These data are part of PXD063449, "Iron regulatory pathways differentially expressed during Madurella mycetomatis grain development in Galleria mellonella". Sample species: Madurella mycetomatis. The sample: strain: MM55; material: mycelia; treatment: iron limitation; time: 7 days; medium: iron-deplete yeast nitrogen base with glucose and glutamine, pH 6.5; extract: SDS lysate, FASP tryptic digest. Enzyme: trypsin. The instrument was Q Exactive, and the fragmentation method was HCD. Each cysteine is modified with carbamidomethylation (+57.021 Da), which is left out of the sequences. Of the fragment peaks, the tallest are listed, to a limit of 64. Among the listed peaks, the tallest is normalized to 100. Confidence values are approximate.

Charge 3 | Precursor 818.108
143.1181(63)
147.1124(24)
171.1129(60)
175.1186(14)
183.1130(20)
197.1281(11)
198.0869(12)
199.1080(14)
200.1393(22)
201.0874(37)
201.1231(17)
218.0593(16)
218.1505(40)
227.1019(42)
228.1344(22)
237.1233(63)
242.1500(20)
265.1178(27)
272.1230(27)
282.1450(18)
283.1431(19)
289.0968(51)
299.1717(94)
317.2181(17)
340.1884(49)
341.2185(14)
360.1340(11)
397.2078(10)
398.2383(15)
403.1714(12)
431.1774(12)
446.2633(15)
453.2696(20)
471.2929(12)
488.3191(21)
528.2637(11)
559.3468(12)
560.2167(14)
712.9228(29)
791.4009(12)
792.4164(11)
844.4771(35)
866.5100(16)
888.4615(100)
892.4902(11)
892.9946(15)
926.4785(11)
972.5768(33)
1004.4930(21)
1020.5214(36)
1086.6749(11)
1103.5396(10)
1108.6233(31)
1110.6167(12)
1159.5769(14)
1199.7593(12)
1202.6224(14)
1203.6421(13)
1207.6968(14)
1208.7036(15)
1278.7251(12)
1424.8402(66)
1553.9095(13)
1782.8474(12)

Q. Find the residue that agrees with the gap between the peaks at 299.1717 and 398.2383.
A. The gap is 99.0666, which matches valine (V), residue mass 99.0684.

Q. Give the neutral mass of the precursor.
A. Result 2451.302 Da; calc: (m/z − 1.00728) × 3.

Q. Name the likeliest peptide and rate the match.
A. GLQVAEAACGAPELLKGEVLEVAK
Estimated confidence: almost certain, 99%

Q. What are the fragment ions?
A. 143.1181 (a(2)) | 147.1124 (y(1)) | 171.1129 (b(2)) | 200.1393 (y(2)-H2O) | 201.1231 (y(2)-NH3) | 218.1505 (y(2)) | 272.1230 (internal AEA) | 282.1450 (b(3)-NH3) | 289.0968 (internal ACG) | 299.1717 (b(3)) | 317.2181 (y(3)) | 340.1884 (internal PEL) | 341.2185 (internal LQV) | 360.1340 (internal AACG) | 398.2383 (b(4)) | 446.2633 (y(4)) | 453.2696 (internal PELL) | 559.3468 (y(5)) | 712.9228 (y(13)(2+)) | 844.4771 (y(8)) | 892.4902 (y(17)(2+)) | 892.9946 (y(17)(2+) iso1) | 972.5768 (y(9)) | 1424.8402 (y(13))